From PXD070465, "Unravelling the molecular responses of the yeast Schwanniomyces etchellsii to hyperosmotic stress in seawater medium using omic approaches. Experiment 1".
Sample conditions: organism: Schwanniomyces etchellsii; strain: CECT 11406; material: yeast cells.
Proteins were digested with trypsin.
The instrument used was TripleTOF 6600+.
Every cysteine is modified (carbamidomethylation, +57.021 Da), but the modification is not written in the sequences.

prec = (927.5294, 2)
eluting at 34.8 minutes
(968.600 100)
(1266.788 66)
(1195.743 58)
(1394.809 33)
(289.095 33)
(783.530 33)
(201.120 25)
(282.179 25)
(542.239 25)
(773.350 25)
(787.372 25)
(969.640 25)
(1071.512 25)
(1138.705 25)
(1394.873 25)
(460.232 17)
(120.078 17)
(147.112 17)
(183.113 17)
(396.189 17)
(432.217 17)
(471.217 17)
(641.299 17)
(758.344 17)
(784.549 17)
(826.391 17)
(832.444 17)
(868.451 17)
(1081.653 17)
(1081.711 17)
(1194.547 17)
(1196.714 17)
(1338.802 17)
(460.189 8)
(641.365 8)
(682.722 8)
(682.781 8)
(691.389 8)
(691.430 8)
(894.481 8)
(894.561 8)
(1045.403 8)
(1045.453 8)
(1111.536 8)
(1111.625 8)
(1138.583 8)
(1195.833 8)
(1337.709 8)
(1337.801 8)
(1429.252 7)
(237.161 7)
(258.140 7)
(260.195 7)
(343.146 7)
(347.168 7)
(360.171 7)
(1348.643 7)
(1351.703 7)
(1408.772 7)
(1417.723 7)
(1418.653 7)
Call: VTVCGAAGGIGQPLSLLLK
Conf.: 99%
Mods: only the fixed ones
Elemental formula: C82H144N22O24S
Error: -0.1 ppm
Share of listed intensity explained: 51%
Bonds covered: 11 of 18
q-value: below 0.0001
Precursor neutral mass: 1853.044 Da
Annotated peaks: 968.600 -> y9, 1266.788 -> y13, 1195.743 -> y12, 1394.809 -> y15, 289.095 -> internal-CGA, 783.530 -> y7, 201.120 -> b2, 282.179 -> b3-H2O, 773.350 -> b9, 1071.512 -> b12, 1138.705 -> y11, 147.112 -> y1, 183.113 -> b2-H2O, 641.299 -> b7-H2O, 1081.711 -> y10, 894.561 -> y8-NH3, 1337.801 -> y14, 260.195 -> y2